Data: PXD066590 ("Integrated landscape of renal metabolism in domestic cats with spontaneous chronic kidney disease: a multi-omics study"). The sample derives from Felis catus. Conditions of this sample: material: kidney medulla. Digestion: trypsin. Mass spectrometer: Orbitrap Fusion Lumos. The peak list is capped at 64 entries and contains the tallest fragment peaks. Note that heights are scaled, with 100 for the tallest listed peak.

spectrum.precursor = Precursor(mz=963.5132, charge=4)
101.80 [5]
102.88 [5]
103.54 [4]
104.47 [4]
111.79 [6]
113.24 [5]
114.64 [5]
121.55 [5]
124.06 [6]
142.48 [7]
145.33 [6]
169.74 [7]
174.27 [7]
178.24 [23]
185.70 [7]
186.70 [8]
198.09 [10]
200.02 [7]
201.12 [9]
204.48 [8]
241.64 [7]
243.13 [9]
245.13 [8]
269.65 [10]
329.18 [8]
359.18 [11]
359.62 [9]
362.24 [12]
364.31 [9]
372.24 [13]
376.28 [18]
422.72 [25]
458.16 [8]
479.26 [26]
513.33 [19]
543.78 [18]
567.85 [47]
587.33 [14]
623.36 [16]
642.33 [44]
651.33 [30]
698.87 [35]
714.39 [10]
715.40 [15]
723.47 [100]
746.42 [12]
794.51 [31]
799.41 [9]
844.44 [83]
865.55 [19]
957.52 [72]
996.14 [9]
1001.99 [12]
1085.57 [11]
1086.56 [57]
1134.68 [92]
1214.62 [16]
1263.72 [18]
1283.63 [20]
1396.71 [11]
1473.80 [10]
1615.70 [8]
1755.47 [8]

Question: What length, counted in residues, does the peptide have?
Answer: Peptide length = 31 residues.

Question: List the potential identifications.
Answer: (tmt)-AASQQEIEQSIETLNMLMLDLEPTAAAPLHK(tmt)
Posterior probability: 99%

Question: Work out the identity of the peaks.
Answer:
y4 723.47
y9 1134.68
b6 844.44
b7 957.52
b8 1086.56
y9(2+) 567.85
y5 794.51
b10-18 1283.63
y2 513.33
y6 865.55
y10 1263.72
y1 376.28
b9 1214.62
y10-18(2+) 623.36
b5 715.40
b4 587.33
b2 372.24
y4(2+) 362.24
y12(2+) 746.42
LNM internal 359.18
b11-18 1396.71
SI internal 201.12
EI internal 243.13
QSI internal 329.18
ML internal 245.13